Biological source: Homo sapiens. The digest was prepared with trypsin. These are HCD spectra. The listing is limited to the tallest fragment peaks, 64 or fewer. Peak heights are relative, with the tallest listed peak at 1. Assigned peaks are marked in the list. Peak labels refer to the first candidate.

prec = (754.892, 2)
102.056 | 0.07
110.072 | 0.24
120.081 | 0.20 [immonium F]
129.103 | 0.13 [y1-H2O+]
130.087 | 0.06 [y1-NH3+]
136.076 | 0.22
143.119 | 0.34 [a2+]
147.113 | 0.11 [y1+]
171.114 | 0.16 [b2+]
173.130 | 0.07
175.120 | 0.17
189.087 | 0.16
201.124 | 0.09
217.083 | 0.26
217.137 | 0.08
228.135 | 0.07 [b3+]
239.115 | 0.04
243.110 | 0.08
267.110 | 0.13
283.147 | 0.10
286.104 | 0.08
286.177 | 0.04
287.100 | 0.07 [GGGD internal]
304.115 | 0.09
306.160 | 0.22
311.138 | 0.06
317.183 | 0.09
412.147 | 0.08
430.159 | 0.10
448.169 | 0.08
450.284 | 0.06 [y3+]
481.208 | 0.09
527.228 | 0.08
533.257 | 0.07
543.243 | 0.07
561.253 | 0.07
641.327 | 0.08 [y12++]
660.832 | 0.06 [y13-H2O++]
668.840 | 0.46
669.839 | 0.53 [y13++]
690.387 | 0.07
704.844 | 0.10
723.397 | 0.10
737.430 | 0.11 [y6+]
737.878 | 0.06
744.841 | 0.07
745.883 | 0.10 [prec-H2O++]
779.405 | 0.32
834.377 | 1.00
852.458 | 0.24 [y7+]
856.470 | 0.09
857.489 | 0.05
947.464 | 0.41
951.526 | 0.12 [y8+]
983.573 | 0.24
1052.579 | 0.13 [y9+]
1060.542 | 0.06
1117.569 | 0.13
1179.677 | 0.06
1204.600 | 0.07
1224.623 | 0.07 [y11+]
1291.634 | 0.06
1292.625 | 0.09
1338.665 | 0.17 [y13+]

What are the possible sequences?
- GLGGGDTVDSSIFRK	99%